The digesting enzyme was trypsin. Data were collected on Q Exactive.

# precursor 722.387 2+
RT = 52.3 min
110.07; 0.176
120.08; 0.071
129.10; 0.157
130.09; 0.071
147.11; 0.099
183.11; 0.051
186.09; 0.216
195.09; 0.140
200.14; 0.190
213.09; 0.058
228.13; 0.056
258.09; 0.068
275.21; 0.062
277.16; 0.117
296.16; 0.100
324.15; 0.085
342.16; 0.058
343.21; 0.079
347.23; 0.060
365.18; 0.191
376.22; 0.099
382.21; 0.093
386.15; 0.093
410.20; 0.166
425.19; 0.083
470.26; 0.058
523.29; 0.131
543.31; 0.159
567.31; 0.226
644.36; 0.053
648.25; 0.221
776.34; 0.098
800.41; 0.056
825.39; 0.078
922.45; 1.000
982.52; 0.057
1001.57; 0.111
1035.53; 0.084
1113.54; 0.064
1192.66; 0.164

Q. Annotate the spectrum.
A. 110.07 is imm H | 120.08 is imm F | 129.10 is y1-H2O | 130.09 is y1-NH3 | 147.11 is y1 | 195.09 is b2 | 200.14 is y2-H2O | 324.15 is b3-H2O | 342.16 is b3 | 425.19 is b4-H2O | 543.31 is y5 | 644.36 is y6 | 800.41 is b7 | 1001.57 is y9 | 1113.54 is b10

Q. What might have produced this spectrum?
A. HGFTPFITPDIAK [confident]

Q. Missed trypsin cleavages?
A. Zero missed sites.

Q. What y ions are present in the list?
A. y1, y5, y6 and y9.

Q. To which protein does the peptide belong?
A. Serine--tRNA ligase (serS, A0A0B7GRK3, Treponema phagedenis), residues 190 to 202.